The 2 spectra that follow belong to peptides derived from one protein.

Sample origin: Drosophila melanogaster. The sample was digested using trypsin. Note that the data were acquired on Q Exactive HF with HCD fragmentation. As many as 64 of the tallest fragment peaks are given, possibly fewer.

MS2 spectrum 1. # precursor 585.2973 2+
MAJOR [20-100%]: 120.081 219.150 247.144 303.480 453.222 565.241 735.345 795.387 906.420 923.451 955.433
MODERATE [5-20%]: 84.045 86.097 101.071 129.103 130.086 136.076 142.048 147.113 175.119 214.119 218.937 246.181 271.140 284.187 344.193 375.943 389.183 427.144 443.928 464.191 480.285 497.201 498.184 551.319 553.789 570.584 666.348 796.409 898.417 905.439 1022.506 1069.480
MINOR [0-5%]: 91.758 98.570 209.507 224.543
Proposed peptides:
1. FVQEDAAYVK: 99%
Interpreted peaks: 219.150 -> a2, 120.081 -> F immonium, 923.451 -> y8, 906.420 -> y8-NH3, 795.387 -> y7, 453.222 -> y8-H2O²⁺, 247.144 -> b2, 147.113 -> y1, 666.348 -> y6, 101.071 -> Q immonium, 136.076 -> Y immonium, 551.319 -> y5, 905.439 -> y8-H2O, 480.285 -> y4, 246.181 -> y2, 1022.506 -> y9, 130.086 -> y1-NH3, 84.045 -> E-H2O immonium, 129.103 -> y1-H2O

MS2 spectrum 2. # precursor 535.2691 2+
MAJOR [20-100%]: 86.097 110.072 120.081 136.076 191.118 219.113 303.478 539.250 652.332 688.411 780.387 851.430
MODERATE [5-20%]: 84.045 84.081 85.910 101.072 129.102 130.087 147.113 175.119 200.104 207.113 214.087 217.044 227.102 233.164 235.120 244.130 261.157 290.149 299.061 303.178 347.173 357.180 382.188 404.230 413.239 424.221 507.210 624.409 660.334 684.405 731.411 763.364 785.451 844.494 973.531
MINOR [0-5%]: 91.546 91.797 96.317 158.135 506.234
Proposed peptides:
1. AFAQLDYNK: 99%
Interpreted peaks: 191.118 -> a2, 120.081 -> F immonium, 851.430 -> y7, 219.113 -> b2, 652.332 -> y5, 86.097 -> L/I immonium, 539.250 -> y4, 136.076 -> Y immonium, 780.387 -> y6, 763.364 -> y6-NH3, 424.221 -> y3, 200.104 -> internal AQ, 261.157 -> y2, 147.113 -> y1, 129.102 -> y1-H2O, 84.081 -> K-NH3 immonium, 382.188 -> y6-NH3²⁺, 290.149 -> b3, 347.173 -> internal FAQ, 244.130 -> y2-NH3, 101.072 -> Q immonium, 357.180 -> internal QLD, 130.087 -> y1-NH3, 84.045 -> Q-NH3 immonium

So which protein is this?
Protein HGH1 homolog (CG6073, Q9VBG6).

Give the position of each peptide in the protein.
AFAQLDYNK (148-156), FVQEDAAYVK (356-365).

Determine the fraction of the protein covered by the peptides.
19 of 369 residues (5%).